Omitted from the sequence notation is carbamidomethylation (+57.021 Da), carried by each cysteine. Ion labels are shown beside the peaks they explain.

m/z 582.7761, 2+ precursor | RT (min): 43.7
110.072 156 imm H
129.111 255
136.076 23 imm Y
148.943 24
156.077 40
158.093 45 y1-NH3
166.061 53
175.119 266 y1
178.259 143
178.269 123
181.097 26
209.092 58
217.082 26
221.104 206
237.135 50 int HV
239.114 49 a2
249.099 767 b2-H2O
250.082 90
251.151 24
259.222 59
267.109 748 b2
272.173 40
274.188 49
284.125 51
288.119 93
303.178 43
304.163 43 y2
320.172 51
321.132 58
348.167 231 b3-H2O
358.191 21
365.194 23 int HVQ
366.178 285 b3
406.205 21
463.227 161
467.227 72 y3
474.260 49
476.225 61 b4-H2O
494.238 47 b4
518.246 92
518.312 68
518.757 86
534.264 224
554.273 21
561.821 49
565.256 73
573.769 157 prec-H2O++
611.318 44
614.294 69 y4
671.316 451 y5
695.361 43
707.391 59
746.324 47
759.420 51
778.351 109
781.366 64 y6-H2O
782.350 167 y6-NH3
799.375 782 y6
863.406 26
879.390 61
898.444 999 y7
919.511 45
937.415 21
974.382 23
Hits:
1) EHVQGFYER - 99%
Modified residues: none
Molecular formula: C52H73N15O16
Monoisotopic mass: 1163.5360 Da
Precursor error: +1.4 ppm
Bond coverage: 7 of 8
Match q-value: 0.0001
Protein's organism: Rhizobium etli
Order not fixed by the main ion series: E1-H2

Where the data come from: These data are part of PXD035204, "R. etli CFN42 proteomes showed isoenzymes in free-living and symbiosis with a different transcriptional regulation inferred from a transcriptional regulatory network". Sampled organism(s): Rhizobium etli CFN 42. Experimental condition: strain: CFN42; material: free-living cells; setting: free-living culture; time: 6 h growth; medium: minimal medium with ammonium chloride and succinate. Protease for the digest: trypsin. The mass spectrometer used was LTQ, with HCD as the fragmentation method.